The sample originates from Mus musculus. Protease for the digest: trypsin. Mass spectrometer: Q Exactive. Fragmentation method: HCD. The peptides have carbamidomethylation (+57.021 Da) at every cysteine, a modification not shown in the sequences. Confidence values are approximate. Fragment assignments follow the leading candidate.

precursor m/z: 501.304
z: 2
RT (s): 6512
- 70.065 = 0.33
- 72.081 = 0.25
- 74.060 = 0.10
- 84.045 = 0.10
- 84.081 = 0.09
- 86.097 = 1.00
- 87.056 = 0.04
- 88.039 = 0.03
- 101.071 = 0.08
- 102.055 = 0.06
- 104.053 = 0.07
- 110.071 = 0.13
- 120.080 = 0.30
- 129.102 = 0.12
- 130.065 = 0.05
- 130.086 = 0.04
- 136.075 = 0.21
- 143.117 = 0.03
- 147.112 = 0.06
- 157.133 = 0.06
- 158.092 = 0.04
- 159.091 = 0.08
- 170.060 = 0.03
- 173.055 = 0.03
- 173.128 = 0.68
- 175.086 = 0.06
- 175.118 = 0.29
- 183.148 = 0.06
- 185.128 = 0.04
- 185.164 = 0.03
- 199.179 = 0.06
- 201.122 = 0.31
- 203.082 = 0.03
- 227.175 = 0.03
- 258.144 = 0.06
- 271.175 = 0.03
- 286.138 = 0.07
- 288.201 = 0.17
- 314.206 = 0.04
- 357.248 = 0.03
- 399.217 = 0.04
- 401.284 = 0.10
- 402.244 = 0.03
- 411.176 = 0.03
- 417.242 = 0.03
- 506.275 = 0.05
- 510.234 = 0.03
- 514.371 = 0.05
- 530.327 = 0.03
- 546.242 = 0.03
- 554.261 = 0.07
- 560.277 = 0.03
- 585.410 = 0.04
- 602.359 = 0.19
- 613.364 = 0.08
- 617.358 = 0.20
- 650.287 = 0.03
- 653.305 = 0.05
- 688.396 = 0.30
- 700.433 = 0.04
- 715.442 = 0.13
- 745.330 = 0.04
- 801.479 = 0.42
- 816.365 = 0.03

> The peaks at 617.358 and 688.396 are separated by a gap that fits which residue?
A difference of 71.038 is observed; it matches alanine (A), residue mass 71.037.

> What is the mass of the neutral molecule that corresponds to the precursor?
It comes to 1000.593 Da, via (m/z − 1.00728) × 2.

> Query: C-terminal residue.
The residue is arginine (R).

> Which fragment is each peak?
72.081	immonium V
74.060	a1
84.045	immonium E-H2O
86.097	immonium L/I
102.055	immonium E
157.133	int(IA-CO)
158.092	y1-NH3
173.128	a2
175.118	y1
185.128	int(IA)
199.179	int(IL-CO)
201.122	b2
227.175	int(IL)
314.206	b3
417.242	y3
530.327	y4
617.358	y5
688.396	y6
801.479	y7

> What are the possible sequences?
TVIASILER
Conf.: 95%
Also possible: nothing close

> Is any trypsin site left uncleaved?
Zero missed sites.

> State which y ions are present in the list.
y1, y3, y4, y5, y6 and y7.

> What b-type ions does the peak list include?
b2 and b3.

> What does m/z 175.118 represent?
The ion y1 accounts for m/z 175.118: the last residue (R), charge 1+.